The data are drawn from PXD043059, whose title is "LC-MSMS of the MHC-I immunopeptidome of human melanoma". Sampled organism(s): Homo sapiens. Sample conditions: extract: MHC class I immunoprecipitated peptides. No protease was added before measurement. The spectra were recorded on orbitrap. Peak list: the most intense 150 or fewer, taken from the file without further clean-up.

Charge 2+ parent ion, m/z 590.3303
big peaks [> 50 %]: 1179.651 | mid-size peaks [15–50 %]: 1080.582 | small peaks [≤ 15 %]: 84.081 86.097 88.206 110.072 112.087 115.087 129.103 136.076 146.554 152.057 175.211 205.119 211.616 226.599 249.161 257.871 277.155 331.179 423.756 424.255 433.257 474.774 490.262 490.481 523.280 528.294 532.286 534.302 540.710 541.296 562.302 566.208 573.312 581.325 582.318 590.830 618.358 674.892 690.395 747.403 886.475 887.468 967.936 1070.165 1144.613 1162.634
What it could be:
- YIREKRESV (probable, 90%)
Calculated monoisotopic mass: 1178.6408 Da | Mass error: +4.5 ppm | Explained intensity: 66% | Bond coverage: 6 of 8 | Protein: Microtubule-associated protein 1B (MAP1B, P46821) | Protein positions: 985-993 | Neutral mass: 1178.646 Da | Order not shown by the fragments: Y1-I2, S8-V9
Assignments: y2 at 205.12, y4 at 490.26, y5 at 618.36, y6 at 747.40, b2 at 277.16, b3 at 433.26, b4 at 562.30, b5 at 690.40, b6++ at 423.76, y7-NH3 at 886.48, b8-NH3++ at 523.28, a2 at 249.16, a4 at 534.30, prec-H2O++ at 581.33, prec at 1179.65, immonium K-NH3 at 84.08, immonium L/I at 86.10, immonium R-NH3 at 112.09, immonium Y at 136.08